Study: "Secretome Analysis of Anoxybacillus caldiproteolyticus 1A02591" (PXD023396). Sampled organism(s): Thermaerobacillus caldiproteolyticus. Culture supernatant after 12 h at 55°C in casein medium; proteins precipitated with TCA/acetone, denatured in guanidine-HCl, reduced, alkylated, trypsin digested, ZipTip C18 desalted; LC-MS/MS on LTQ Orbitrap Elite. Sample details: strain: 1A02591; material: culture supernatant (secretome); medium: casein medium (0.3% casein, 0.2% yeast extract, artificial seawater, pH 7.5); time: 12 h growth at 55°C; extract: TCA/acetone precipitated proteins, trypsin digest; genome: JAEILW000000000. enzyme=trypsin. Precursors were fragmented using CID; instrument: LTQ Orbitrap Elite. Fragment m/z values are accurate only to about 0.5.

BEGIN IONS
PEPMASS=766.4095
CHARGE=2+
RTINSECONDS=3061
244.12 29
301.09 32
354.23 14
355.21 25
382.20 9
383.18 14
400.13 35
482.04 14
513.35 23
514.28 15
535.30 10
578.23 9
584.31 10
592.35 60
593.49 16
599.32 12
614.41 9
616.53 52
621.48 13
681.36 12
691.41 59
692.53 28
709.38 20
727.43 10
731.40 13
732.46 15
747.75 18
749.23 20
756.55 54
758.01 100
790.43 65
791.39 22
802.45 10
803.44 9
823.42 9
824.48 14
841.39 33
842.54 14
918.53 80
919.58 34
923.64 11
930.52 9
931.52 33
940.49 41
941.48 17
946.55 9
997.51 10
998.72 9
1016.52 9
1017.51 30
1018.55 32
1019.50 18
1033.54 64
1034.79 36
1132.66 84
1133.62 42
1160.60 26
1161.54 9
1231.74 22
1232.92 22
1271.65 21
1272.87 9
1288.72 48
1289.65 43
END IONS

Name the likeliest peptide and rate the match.
NGEVVDKVVGYQPK
Confidence in the match: almost certain, 99%
Alternatives: none

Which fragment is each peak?
244.12 y2; 301.09 b3; 354.23 y3-H2O; 355.21 y3-NH3; 382.20 b4-H2O; 383.18 b4-NH3; 400.13 b4; 535.30 y4; 592.35 y5; 593.49 y5 isotope; 614.41 b6; 616.53 y11²⁺; 691.41 y6; 692.53 y6 isotope; 709.38 y13²⁺; 790.43 y7; 791.39 y7 isotope; 823.42 b8-H2O; 824.48 b8-NH3; 841.39 b8; 842.54 b8 isotope; 918.53 y8; 919.58 y8 isotope; 940.49 b9; 941.48 b9 isotope; 997.51 b10; 1016.52 y9-NH3; 1033.54 y9; 1132.66 y10; 1133.62 y10 isotope; 1160.60 b11; 1161.54 b11 isotope; 1231.74 y11; 1232.92 y11 isotope; 1271.65 b12-NH3; 1288.72 b12; 1289.65 b12 isotope

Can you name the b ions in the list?
b3, b4, b6, b8, b9, b10, b11 and b12.

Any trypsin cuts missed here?
The count is 1, after K7.

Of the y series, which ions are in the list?
y2, y4, y5, y6, y7, y8, y9, y10, y11 and y13.